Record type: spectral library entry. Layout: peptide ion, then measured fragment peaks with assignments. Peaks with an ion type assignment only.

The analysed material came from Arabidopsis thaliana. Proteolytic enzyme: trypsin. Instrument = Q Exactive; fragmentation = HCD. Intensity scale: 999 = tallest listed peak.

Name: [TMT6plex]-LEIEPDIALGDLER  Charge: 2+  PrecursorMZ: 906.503
175.119 455 y1+
230.170 999 tag ion
315.257 290 a1+
343.252 389 b1+
417.243 656 y3+
444.299 202 a2+
472.295 861 b2+
557.386 133 a3+
585.377 359 b3+
714.420 755 b4+
773.424 446 y7+
886.498 909 y8+
926.508 608 b6+
1039.581 206 b7+
1098.573 867 y10+
1110.611 199 b8+
1227.602 284 y11+
1340.695 332 y12+
1395.757 201 b11+
1469.747 160 y13+
1470.739 174 y13+ M+1
1637.876 133 b13+
Confidence: 99%

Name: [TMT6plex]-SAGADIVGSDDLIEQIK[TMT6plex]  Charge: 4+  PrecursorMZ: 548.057
145.061 19 GS internal
201.124 25 DI-CO internal
203.066 12 SD internal
229.118 23 DI internal
230.170 57 tag ion
231.061 11 DD internal
240.098 31 EQ-H2O internal
242.077 18 GSD-H2O internal
243.133 13 IE internal
258.109 16 EQ internal
260.087 18 GSD internal
317.202 16 b1+
318.093 56 SDD internal
344.145 25 DDL internal
375.115 96 GSDD internal
376.275 457 y1+
388.239 25 b2+
431.177 20 SDDL internal
445.260 50 b3+
489.360 255 y2+
516.298 84 b4+
599.406 14 y3-H2O+
600.392 63 y3-NH3+
617.419 180 y3+
631.325 999 b5+
716.417 23 a6+
728.451 49 y4-H2O+
744.410 384 b6+
746.461 279 y4+
842.519 13 y5-NH3+
843.479 77 b7+
859.546 96 y5+
900.499 13 b8+
1217.590 14 b11+
Confidence: 99%

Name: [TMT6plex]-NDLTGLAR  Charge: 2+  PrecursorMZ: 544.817
158.092 175 y1-NH3+
175.119 764 y1+
229.129 243 y2-NH3+
230.170 398 tag ion
246.153 52 y2+
316.216 53 a1+
342.211 27 y3-NH3+
344.212 130 b1+
399.235 42 y4-NH3+
416.260 92 y4+
459.239 711 b2+
500.280 37 y5-NH3+
517.309 118 y5+
535.809 162 p-H2O++
536.307 229 p-NH3++
572.323 215 b3+
630.393 680 y6+
655.357 36 b4-H2O+
673.372 195 b4+
712.379 77 b5-H2O+
728.386 40 y7-NH3+
730.393 999 b5+
745.424 227 y7+
815.480 254 a6+
843.476 552 b6+
Confidence: 99%